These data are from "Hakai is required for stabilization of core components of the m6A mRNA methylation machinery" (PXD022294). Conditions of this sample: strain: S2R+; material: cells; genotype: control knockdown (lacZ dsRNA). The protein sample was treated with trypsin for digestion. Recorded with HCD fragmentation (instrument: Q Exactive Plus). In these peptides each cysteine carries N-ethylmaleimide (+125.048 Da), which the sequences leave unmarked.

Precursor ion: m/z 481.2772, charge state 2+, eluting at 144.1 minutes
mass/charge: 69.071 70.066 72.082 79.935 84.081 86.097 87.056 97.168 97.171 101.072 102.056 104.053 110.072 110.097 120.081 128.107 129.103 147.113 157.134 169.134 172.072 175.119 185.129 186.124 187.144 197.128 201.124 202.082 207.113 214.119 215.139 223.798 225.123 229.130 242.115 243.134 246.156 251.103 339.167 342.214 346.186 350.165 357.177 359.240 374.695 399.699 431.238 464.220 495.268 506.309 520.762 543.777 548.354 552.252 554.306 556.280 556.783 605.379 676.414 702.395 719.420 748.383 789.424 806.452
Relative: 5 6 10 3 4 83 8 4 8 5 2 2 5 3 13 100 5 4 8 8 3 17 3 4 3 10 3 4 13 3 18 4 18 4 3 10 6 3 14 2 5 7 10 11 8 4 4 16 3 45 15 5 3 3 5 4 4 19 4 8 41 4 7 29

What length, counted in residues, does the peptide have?
8 residues in total.

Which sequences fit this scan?
(ac)-LSNVFLAR
Confidence: 0.90

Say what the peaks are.
175.119: y1 +R
246.156: y2 +A
359.240: y3 +L
506.309: y4 +F
605.379: y5 +V
719.420: y6 +N
806.452: y7 +S
243.134: b2 +(ac)-LS
357.177: b3 +N
229.130: y2-NH3
342.214: y3-NH3
702.395: y6-NH3
789.424: y7-NH3
225.123: b2-H2O
339.167: b3-H2O
128.107: a1
215.139: a2
157.134: int LA-CO
185.129: int LA
186.124: int NV-CO
202.082: int SN
214.119: int NV
72.082: imm V
86.097: imm L/I
87.056: imm N
120.081: imm F

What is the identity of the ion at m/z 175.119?
The peak at m/z 175.119 is the ion y1, which here means the last residue (R), charge 1+.

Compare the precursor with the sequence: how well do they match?
The m/z should be 481.2769 in theory, so the error is +0.6 ppm.